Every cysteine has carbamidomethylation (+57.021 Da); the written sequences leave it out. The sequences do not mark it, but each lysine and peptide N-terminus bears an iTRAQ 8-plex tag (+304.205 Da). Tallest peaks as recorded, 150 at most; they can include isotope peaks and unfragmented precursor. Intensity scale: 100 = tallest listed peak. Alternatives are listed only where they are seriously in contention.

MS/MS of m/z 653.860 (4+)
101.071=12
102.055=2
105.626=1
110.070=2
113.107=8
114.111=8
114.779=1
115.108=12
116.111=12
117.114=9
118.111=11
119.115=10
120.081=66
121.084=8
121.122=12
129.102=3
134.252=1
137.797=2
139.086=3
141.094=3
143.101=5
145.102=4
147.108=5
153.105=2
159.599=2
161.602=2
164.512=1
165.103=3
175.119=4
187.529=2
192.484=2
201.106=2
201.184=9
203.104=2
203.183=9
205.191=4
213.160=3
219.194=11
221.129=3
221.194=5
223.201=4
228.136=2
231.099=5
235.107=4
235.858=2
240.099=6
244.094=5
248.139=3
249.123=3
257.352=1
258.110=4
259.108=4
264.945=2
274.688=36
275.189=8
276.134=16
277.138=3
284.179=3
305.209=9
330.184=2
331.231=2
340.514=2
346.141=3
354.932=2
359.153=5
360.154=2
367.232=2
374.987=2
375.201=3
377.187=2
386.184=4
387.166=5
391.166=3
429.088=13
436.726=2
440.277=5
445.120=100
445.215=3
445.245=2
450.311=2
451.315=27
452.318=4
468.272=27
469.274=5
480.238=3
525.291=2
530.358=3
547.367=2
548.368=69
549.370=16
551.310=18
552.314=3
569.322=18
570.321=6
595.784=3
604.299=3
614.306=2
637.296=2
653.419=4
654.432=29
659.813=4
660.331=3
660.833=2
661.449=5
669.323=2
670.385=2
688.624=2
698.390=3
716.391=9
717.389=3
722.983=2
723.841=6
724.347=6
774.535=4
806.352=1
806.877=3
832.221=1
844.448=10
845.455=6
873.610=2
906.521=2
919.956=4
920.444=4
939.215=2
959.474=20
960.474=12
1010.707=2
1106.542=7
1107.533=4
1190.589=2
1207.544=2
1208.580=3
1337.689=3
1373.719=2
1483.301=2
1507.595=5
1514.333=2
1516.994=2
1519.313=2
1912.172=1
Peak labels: {"451.315": "y1+", "548.368": "y2+", "274.688": "y2++", "661.449": "y3+", "331.231": "y3++", "774.535": "y4+", "873.610": "y5+", "468.272": "b1+", "569.322": "b2+", "716.391": "b3+", "844.448": "b4+", "959.474": "b5+", "1106.542": "b6+", "530.358": "y2-H2O+", "551.310": "b2-H2O+", "440.277": "a1+", "359.153": "internal TEQ", "375.201": "internal FQV", "391.166": "internal FQD", "101.071": "immonium Q", "102.055": "immonium E", "305.209": "whole tag", "113.107": "reporter", "114.111": "reporter", "115.108": "reporter", "116.111": "reporter", "117.114": "reporter", "118.111": "reporter", "119.115": "reporter", "121.122": "reporter", "275.189": "y2++ isotope", "360.154": "internal TEQ isotope", "452.318": "y1+ isotope", "469.274": "b1+ isotope", "549.370": "y2+ isotope", "552.314": "b2-H2O+ isotope", "570.321": "b2+ isotope", "717.389": "b3+ isotope", "845.455": "b4+ isotope", "960.474": "b5+ isotope", "1107.533": "b6+ isotope"}
Best match: YTFQDFTEQFQVLLPK
Confidence in the match: high
Competing matches: none
Modifications: only the fixed ones
Molecular formula: C110[13C]14H186N26[15N]2O33
Explained intensity: 47%
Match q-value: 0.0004
Source protein: Unconventional myosin-IXb (Myo9b, Q63358)
Residues: 894-909
Neutral mass: 2611.411 Da
Order not fixed by the main ion series: T7-Q11

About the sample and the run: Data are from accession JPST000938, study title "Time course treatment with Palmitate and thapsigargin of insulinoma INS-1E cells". Species: Rattus rattus. Sample conditions: material: INS-1E insulinoma cells; strain: INS-1E. The digest was prepared with trypsin. Tandem mass spectra were obtained on LTQ Orbitrap Velos by means of HCD fragmentation.